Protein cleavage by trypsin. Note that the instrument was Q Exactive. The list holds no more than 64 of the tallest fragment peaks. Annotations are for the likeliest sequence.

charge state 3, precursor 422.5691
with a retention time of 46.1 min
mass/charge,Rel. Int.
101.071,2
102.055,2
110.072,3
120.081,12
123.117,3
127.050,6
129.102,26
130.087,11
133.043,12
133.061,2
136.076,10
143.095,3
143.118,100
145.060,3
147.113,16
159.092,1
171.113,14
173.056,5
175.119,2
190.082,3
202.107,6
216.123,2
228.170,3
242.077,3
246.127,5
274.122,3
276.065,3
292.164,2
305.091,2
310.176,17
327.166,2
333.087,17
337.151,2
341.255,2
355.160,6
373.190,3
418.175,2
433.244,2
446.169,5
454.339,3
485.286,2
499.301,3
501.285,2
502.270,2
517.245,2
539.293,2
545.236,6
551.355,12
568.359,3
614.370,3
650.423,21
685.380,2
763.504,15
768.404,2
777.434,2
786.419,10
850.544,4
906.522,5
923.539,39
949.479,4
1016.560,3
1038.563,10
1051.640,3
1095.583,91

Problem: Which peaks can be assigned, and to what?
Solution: y1 147.113 | y2 310.176 | y4 551.355 | y5 650.423 | y6 763.504 | y7 923.539 | y8 1038.563 | y9 1095.583 | b2 171.113 | y1-H2O 129.102 | y1-NH3 130.087 | y2-H2O 292.164 | y9-H2O^2 539.293 | a2 143.118 | internal GD-CO 145.060 | internal GD 173.056 | internal VK 228.170 | internal C[Carbamidomethyl]L-CO 246.127 | internal C[Carbamidomethyl]L 274.122 | internal DC[Carbamidomethyl] 276.065 | internal GDC[Carbamidomethyl] 333.087 | internal LVK 341.255 | internal C[Carbamidomethyl]LV 373.190 | internal LGDC[Carbamidomethyl] 446.169 | internal LVKI 454.339 | internal C[Carbamidomethyl]LVK 501.285 | immonium C(cam) 133.043 | immonium Y 136.076

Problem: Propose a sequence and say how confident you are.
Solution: GLGDC[Carbamidomethyl]LVKIYK
Probability: 0.99
Other possibilities: -

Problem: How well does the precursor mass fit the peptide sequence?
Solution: The computed m/z is 422.5689; the error is therefore +0.4 ppm.

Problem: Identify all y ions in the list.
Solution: y1, y2, y4, y5, y6, y7, y8 and y9.

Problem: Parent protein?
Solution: ADP/ATP translocase 2 (Slc25a5, P51881), residues 156 to 166.

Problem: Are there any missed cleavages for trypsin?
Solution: The missed-cleavage count is 1, with no cut after K8.